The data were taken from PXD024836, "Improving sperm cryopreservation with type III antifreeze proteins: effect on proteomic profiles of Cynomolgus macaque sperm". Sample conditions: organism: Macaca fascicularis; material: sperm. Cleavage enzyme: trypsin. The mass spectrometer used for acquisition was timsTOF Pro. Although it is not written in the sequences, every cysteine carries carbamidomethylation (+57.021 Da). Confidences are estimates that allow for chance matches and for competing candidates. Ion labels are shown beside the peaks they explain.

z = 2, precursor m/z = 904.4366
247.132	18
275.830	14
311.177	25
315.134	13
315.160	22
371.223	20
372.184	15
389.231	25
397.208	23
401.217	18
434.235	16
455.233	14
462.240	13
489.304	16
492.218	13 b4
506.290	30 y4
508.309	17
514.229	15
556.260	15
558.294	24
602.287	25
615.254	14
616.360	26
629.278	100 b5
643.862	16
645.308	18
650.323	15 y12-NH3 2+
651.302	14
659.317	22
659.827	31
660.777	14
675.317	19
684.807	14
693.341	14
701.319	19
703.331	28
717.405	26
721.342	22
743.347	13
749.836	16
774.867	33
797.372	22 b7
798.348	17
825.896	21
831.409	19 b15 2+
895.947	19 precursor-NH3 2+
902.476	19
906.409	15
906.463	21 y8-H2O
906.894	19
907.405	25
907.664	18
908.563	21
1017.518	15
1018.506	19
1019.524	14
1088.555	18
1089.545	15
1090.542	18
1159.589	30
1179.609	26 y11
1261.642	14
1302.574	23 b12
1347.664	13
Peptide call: FICAHPASMSVTPVYK, probability 0.90
Molecular formula: C82H126N20O22S2 | Calculated monoisotopic mass: 1806.8797 Da | Intensity explained: 22% | Bonds covered: 5 of 15 | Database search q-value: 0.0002 | Stretches of unproven order: F1-A4, P6-A7, S8-T12, P13-Y15
Probable co-eluting peptide: SQVFSTAADGQTQVEIK, 2+, precursor 904.95. Ions: b3 (315.160); y3 (389.231); y5 (616.360); y6 (717.405); b7 (721.342); b9 (907.405); y13 (1347.664)